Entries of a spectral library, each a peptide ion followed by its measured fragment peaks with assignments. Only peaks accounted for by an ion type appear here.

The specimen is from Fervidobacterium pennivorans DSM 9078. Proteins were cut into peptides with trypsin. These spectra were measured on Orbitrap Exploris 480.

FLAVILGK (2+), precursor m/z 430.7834
120.08 100 imm(F)
129.10 11 y1-H2O
130.09 4 y1-NH3
147.11 7 y1
157.13 2 int LA-CO
185.13 3 int LA
185.16 2 int VI-CO
186.12 4 y2-H2O
204.13 21 y2
213.16 2 int VI
233.16 56 a2
261.16 15 b2
284.20 26 int LAV
317.22 24 y3
332.20 3 b3
397.28 5 int LAVI
529.37 6 y5
600.41 33 y6
713.49 7 y7
Confidence: near certain, 99%

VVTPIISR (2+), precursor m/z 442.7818
158.09 22 y1-NH3
171.15 58 a2
175.12 100 y1
199.14 43 b2
293.19 26 y5++
375.24 13 y3
488.32 16 y4
585.37 48 y5
686.42 36 y6
Confidence: near certain, 99%

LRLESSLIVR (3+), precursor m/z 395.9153
158.09 15 y1-NH3
175.12 100 y1
274.19 40 y2
387.28 71 y3
500.36 22 y4
512.32 19 b4
668.37 22 b6-H2O
686.38 32 b6
799.46 13 b7
Confidence: near certain, 99%

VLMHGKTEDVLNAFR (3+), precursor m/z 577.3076
120.08 36 imm(F)
175.12 34 y1
185.16 100 a2
186.12 14 int GK
195.09 14 int HG
213.16 58 b2
241.11 10 int MH-CO
269.11 33 int MH
322.19 11 y2
323.18 9 int HGK
393.23 22 y3
490.24 11 y4-NH3
506.25 24 b9++
507.27 93 y4
620.35 77 y5
625.33 14 y11++
693.86 52 y12++
719.42 30 y6
759.38 19 y13++
834.45 31 y7
963.49 16 y8
1011.49 16 b9
1064.54 35 y9
1192.63 11 y10
1249.65 37 y11
Confidence: near certain, 99%

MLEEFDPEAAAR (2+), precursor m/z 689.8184
120.08 19 imm(F)
175.12 10 y1
217.14 79 a2
245.13 26 b2
374.18 10 b3
388.23 8 y4
614.33 100 y6
729.35 19 y7
876.42 27 y8
1005.46 24 y9
Confidence: near certain, 99%

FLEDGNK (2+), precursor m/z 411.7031
120.08 100 imm(F)
129.10 27 y1-H2O
130.09 4 y1-NH3
147.11 7 y1
172.07 2 int GN
215.14 2 int LE-CO
233.16 35 a2
243.13 2 int LE
244.13 2 y2-NH3
261.16 8 b2
301.15 2 y3-NH3
318.18 12 y3
433.20 9 y4
544.24 10 b5-H2O
562.25 24 b5
675.33 15 y6
Confidence: near certain, 99%